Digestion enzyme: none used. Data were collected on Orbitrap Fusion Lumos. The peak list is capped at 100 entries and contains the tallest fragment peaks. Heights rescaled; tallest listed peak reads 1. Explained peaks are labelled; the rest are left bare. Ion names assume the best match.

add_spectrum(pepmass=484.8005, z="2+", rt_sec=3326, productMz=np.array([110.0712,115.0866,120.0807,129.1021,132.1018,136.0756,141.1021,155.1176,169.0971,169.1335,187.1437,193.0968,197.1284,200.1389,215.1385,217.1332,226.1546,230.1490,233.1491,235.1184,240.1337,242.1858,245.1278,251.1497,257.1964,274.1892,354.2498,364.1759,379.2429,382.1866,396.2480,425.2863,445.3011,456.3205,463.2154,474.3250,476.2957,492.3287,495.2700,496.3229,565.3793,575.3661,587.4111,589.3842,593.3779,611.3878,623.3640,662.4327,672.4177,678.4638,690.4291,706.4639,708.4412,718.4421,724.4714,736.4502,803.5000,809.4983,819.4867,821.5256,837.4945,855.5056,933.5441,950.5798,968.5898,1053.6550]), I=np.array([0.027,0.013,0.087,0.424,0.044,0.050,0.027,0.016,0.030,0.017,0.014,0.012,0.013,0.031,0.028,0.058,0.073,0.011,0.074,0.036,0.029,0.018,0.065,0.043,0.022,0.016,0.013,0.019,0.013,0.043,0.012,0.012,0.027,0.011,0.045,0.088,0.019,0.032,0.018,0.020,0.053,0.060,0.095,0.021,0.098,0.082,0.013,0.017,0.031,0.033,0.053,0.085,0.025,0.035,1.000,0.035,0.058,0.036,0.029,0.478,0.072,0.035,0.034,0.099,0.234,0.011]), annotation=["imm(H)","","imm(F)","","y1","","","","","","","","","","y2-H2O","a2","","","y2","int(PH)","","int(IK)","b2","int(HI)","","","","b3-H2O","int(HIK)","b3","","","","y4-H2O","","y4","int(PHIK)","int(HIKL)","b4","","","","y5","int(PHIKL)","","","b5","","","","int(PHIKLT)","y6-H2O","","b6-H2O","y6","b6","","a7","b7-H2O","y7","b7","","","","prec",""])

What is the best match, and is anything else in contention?
FPHIKLTL
Estimated probability: 0.99
Close rivals: -

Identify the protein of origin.
CDK5 and ABL1 enzyme substrate 1 (CABLES1, Q8TDN4), residues 506 to 513.

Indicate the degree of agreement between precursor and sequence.
The expected m/z is 484.8000, making the error +1.0 ppm.

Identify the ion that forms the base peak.
m/z 724.4714 is identified as y6, representing the last 6 residues (HIKLTL), charge 1+.